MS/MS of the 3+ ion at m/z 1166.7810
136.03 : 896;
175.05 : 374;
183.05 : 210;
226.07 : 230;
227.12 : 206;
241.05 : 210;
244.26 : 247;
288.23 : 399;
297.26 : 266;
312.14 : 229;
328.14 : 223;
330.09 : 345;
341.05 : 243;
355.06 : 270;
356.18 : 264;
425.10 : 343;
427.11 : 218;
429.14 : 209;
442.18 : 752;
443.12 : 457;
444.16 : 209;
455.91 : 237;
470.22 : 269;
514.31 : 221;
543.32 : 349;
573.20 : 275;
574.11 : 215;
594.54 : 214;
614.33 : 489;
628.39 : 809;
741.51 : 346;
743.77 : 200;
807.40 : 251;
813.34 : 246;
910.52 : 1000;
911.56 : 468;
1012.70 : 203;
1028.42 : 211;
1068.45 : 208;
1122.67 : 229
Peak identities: none
Plausible peptides: not identified
Measured neutral mass: 3497.321 Da

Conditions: Derived from Mus musculus. Data were collected on Orbitrap Fusion Lumos. MS2 resolution: low (0.5 m/z tolerance).